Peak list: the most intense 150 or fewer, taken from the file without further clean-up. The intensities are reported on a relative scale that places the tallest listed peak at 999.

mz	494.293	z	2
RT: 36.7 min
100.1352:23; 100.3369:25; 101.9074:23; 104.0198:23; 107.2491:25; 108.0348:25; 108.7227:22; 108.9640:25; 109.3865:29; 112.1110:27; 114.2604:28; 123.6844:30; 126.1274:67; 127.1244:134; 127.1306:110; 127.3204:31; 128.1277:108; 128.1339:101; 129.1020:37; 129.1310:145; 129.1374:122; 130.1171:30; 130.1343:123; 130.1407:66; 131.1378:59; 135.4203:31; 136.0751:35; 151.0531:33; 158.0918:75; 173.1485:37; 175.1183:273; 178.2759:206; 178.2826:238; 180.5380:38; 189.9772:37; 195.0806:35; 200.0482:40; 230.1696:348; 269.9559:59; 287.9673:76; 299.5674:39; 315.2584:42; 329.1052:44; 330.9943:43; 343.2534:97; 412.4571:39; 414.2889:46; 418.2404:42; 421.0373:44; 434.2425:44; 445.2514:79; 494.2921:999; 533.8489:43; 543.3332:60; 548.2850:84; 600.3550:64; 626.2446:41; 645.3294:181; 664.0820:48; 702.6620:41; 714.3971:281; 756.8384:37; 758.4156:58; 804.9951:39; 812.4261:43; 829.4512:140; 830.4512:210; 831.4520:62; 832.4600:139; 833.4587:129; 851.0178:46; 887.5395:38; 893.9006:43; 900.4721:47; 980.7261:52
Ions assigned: tag reporter at 126.1274, tag reporter at 127.1244, tag reporter at 127.1306, tag reporter at 128.1277, tag reporter at 128.1339, tag reporter at 129.1310, tag reporter at 129.1374, tag reporter at 130.1343, tag reporter at 130.1407, tag reporter at 131.1378, y1-NH3 at 158.0918, y1 at 175.1183, tag ion at 230.1696, a1 at 315.2584, b1 at 343.2534, b2 at 414.2889, y5 at 445.2514, precursor 2+ at 494.2921, b3 at 543.3332, b4 at 600.3550, y7 at 645.3294, b6 at 714.3971
Top hit: [TMT6plex]-IAEGGGVR
Chance of being right: 98%
Modified residues: a TMT 6/10/11-plex tag on the N-terminus
Chemical formula: C39[13C]4H75N12[15N]O13
Calculated mass: 986.5712 Da
Bonds covered: 6 of 7
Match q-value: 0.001
Order not fixed by the main ion series: none

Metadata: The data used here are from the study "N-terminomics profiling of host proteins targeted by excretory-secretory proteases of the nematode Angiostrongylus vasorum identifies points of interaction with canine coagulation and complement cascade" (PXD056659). Organisms in this study: Canis lupus familiaris and Angiostrongylus vasorum. The sample: material: plasma (citrate); health: healthy; tmt channels: Angiostrongylus vasorum ESP-treated and PBS control, 5 dogs each; extract: post-polymer N-terminal peptides (TAILS). Proteins were proteolysed with trypsin. Instrument used: Orbitrap Fusion Lumos. Fragmentation used: HCD.